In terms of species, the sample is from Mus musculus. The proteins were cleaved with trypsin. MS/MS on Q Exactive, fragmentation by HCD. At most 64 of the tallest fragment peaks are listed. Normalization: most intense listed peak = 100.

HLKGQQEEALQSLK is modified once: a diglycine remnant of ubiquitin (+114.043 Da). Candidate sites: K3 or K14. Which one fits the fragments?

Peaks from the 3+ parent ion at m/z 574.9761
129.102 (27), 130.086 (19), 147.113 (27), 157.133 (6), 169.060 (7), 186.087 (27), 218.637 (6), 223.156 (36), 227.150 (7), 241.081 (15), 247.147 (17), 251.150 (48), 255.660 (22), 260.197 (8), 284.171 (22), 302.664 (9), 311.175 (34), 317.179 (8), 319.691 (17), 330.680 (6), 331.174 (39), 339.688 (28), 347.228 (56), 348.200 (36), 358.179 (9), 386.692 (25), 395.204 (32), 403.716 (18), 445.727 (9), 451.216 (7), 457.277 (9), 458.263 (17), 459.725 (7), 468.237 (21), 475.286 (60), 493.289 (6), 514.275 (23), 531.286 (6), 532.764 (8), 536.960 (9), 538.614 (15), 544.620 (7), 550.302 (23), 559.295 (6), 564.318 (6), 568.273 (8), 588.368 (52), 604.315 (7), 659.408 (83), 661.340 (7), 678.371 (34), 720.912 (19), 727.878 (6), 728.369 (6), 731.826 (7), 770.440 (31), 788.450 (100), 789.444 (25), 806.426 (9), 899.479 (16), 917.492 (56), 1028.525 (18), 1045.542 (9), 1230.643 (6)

Site assignment: K3 (HLK[+114.0429]GQQEEALQSLK). Supporting ion data: y4 at 475.286, y6 at 659.408 and y7 at 788.450. Fit: K3, not K14.

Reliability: secure
Fragment assignments: 147.113 y1; 260.197 y2; 347.228 y3; 475.286 y4; 588.368 y5; 659.408 y6; 788.450 y7; 917.492 y8; 1045.542 y9; 1230.643 y11; 251.150 b2; 493.289 b3; 247.147 b3++; 550.302 b4; 678.371 b5; 339.688 b5++; 806.426 b6; 403.716 b6++; 468.237 b7++; 532.764 b8++; 568.273 b9++; 129.102 y1-H2O; 130.086 y1-NH3; 457.277 y4-H2O; 458.263 y4-NH3; 770.440 y7-H2O; 899.479 y8-H2O; 1028.525 y9-NH3; 514.275 y9-H2O++; 727.878 y12-H2O++; 728.369 y12-NH3++; 661.340 b5-NH3; 330.680 b5-H2O++; 331.174 b5-NH3++; 395.204 b6-NH3++; 459.725 b7-NH3++; 223.156 a2; 186.087 internal GQ